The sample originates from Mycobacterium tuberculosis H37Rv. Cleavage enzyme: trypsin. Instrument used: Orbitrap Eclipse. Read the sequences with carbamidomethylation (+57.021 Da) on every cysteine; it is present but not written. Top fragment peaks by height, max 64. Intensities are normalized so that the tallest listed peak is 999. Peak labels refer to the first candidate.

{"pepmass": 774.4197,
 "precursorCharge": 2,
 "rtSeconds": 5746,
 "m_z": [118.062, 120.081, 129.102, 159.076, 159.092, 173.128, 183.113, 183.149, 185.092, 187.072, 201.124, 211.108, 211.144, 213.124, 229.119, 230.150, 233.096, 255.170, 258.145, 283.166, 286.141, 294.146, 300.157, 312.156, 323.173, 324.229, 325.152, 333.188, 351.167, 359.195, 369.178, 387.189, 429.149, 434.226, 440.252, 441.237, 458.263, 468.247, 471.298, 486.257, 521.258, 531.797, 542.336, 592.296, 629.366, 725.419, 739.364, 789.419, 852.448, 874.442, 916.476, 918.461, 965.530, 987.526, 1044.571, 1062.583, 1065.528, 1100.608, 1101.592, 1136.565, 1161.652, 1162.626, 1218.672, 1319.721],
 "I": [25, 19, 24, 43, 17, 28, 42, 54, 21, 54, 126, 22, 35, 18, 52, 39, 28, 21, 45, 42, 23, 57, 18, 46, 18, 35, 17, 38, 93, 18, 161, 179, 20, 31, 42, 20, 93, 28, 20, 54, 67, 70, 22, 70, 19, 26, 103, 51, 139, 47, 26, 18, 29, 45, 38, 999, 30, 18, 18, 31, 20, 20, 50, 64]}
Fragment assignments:
ion	m/z
y4	434.23
y5	521.26
y6	592.30
y7	739.36
y8	852.45
y9	965.53
y10	1062.58
y10²⁺	531.80
y11	1161.65
y12	1218.67
y13	1319.72
b2	229.12
b4	387.19
b5	486.26
y1-H2O	129.10
y2-H2O	258.15
y10-H2O	1044.57
b2-H2O	211.11
b3-H2O	312.16
b4-H2O	369.18
b5-H2O	468.25
a2	201.12
a4	359.20
a5	458.26
int(TG)	159.08
int(PI-CO)	183.15
int(GE)	187.07
int(PI)	211.14
int(PIL)	324.23
int(PILF)	471.30
int(PILFA)	542.34
int(PILFAS)	629.37
imm F	120.08
Peptide call: EVTGVPILFASTGEK
Conf.: very strong, 99%
Modifications: none; Calculated mass: 1546.8243 Da; Precursor error: +0.4 ppm; Matched intensity: 75%; Cleavages seen: 10 of 14; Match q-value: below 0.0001